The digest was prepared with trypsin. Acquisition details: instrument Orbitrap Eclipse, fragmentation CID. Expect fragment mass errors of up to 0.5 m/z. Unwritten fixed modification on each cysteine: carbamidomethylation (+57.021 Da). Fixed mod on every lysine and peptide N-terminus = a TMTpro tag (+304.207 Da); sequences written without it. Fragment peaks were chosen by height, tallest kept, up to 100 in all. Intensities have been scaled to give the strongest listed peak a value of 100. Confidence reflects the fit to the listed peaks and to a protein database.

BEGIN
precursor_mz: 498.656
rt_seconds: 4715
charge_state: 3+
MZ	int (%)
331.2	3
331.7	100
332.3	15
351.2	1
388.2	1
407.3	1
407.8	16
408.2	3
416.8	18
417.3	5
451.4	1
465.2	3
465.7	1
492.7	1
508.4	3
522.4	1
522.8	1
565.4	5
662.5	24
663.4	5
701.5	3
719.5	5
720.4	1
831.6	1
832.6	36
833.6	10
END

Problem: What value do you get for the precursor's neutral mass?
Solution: 1492.946 Da; that is (m/z − 1.00728) times 3.

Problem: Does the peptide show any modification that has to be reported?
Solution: No modification to report.

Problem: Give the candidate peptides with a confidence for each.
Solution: ILSTLPGGK, confident

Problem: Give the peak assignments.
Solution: y4^2 (331.7); b5-18^2 (407.8); b5^2 (416.8); y1 (451.4); b6^2 (465.2); y2 (508.4); y3 (565.4); y4 (662.5); y4 M+1 (663.4); b4-18 (701.5); b4 (719.5); b4 M+1 (720.4); b5 (832.6); b5 M+1 (833.6)